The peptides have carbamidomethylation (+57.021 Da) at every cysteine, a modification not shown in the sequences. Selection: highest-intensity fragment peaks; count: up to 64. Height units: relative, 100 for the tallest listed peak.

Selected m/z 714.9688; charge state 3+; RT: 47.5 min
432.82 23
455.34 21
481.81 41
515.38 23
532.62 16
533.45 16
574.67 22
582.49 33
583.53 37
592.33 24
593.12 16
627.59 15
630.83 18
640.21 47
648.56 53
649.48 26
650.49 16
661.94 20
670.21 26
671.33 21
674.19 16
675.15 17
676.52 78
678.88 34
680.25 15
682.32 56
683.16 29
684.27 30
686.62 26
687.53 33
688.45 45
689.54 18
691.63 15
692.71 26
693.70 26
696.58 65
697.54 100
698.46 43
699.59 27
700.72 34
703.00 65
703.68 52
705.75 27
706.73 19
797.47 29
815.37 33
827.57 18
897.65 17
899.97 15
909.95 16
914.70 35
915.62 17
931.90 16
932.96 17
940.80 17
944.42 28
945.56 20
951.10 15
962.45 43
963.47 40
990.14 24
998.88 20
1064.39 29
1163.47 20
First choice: FDSNEEDSASVFS[Phospho]PSFGLK
Match confidence: 98%
Molecular formula: C91H132N21O37P; Explained intensity: 22%; Bond coverage: 6 of 18; Protein's organism: Homo sapiens; Precursor neutral mass: 2141.885 Da; Stretches of unproven order: F1-D2, N4-A9, S10-V11, P14-K19
Fragment matches:
648.56,y6
815.37,y7
962.45,y8
481.81,y8++
574.67,y10++
897.65,y16++
940.80,y17++
944.42,y8-H2O
582.49,b11-H2O++
998.88,b18++ or y18++
682.32,precursor-H3PO4+++
649.48,y6 isotope
945.56,y8-H2O isotope

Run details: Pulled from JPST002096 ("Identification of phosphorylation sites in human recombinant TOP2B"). Derived from Homo sapiens. In vitro kinase assay, SDS-PAGE, TOP2B band excised; in-gel reduction (TCEP), alkylation (iodoacetamide), trypsin digestion; nano C18 LC, 60 min gradient; LTQ-Orbitrap Velos Pro, positive mode, top-10 data-dependent CID; Mascot phosphosite search. The sample: strain: HEK293 (protein source); material: recombinant deubiquitinated TOP2B protein, gel band; method: nano C18 LC-MS/MS, LTQ-Orbitrap Velos Pro, CID top-10. The peptides come from proteins digested with trypsin. Fragmentation method: CID. Low-resolution MS/MS; allow 0.5 m/z on fragment masses.